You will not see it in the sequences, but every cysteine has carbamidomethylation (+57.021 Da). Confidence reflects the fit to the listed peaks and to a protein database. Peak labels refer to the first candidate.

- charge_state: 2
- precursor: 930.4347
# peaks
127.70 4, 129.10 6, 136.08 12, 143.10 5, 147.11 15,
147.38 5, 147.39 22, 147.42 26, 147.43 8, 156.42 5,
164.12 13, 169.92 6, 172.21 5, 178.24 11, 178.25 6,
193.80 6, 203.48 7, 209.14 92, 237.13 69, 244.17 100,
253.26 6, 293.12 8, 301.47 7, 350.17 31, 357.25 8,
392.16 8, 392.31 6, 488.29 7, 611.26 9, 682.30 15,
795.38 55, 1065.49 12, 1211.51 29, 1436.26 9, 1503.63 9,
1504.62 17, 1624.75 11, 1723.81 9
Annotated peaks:
- y1+, 147.11
- y2+, 244.17
- y3+, 357.25
- y8+, 1065.49
- b2+, 237.13
- b5+, 611.26
- b6+, 682.30
- b7+, 795.38
- b10+, 1211.51
- b12+, 1503.63
- y1-H2O+, 129.10
- b3-H2O+, 350.17
- a2+, 209.14
- YE internal, 293.12
- imm(Y), 136.08
Candidate peptides:
#1 HVMNEALWDDYELPK	confident, 99%
Elemental formula: C84H122N20O26S
Explained intensity: 69%
Bond coverage: 8 of 14
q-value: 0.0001
Species: Trichoplusia ni
Residues whose order the peaks leave open: H1-V2, M3-E5, W8-D10, Y11-E12

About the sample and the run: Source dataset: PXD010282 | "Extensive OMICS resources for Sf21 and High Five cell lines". The study's record names Spodoptera frugiperda and Trichoplusia ni. Digested with trypsin. Fragment peaks have been charge-reduced to 1+ wherever their charge could be determined.